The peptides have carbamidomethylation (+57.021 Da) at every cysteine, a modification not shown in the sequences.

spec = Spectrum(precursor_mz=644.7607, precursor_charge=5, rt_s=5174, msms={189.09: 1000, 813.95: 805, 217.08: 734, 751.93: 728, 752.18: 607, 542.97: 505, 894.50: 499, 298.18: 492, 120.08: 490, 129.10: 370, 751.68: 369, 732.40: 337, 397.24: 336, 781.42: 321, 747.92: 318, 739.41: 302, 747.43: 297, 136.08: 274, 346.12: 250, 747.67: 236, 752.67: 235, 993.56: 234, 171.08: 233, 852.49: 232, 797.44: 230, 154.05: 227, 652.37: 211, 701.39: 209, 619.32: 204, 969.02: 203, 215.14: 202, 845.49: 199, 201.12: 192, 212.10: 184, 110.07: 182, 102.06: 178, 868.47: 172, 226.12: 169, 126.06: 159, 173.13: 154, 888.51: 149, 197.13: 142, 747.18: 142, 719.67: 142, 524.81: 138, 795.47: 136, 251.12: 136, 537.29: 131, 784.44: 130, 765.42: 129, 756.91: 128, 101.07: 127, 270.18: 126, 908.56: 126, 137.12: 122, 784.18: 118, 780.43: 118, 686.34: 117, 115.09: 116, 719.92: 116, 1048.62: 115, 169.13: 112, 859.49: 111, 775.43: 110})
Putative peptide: SEEIQVIKEKVPNVPQEALDKLLSFTHK
Match probability: 0.90
Lower-ranked matches: none found
Molecular formula: C145H239N37O45 | Monoisotopic mass: 3218.7551 Da | Precursor mass error: +3.7 ppm | Share of listed intensity explained: 49% | Bonds covered: 11 of 27 | Protein match: von Willebrand factor A domain-containing protein 8 (VWA8, A3KMH1) | Location: 614-641 | Neutral mass: 3218.767 Da | Stretches of unproven order: S1-E2, I4-V6, I7-V11, P12-N13, E17-K21, S24-K28
Fragment matches: {"189.09": "a2", "813.95": "y14(2+)", "217.08": "b2", "542.97": "y14(3+)", "120.08": "F immonium", "129.10": "y1-H2O", "732.40": "y6", "781.42": "b7-H2O", "747.92": "b13(2+)", "346.12": "b3", "797.44": "b14(2+)", "701.39": "y12(2+)", "619.32": "y5", "969.02": "y17(2+)", "845.49": "y7", "201.12": "internal-LS", "212.10": "internal-PN", "110.07": "H immonium", "102.06": "E immonium", "226.12": "internal-PQ", "173.13": "internal-LS-CO", "197.13": "internal-VP", "765.42": "y13(2+)", "756.91": "y13-NH3(2+)", "101.07": "Q immonium", "686.34": "b6", "169.13": "internal-VP-CO"}

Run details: The biological material was derived from Homo sapiens. Sample conditions: extract: whole proteome; method: triplex SILAC (light/medium/heavy), basic reversed-phase fractionation, Q Exactive; silac mix: light DMSO, medium lenalidomide 1 uM, heavy lenalidomide 10 uM; fraction: 04. For digestion, trypsin was used. Fragmentation technique: HCD.